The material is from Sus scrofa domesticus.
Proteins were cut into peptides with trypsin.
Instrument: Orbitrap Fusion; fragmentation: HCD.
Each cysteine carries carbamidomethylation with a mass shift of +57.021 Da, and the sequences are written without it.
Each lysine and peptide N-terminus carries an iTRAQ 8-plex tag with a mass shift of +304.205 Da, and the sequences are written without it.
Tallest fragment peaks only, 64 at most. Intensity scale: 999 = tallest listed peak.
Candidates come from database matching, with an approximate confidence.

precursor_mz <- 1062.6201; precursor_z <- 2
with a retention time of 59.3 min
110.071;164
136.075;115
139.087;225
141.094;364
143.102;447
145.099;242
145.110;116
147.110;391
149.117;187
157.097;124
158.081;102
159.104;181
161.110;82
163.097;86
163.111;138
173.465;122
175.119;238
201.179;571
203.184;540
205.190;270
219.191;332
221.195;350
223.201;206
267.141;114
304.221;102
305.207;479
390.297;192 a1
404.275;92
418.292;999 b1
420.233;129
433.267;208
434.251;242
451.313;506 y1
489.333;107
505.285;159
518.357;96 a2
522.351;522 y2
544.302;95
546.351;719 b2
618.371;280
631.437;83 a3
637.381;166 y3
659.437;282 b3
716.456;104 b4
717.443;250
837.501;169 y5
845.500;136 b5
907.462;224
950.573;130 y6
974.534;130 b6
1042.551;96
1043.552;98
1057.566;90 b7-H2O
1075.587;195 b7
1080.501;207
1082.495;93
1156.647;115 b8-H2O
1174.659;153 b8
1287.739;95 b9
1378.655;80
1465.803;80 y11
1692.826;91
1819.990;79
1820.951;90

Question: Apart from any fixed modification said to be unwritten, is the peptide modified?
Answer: No.

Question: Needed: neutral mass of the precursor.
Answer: With 1.00728 as the proton mass, (m/z − 1.00728) × 2 = 2123.226 Da.

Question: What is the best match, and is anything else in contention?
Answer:
- IQIGEETVITVDAK - confident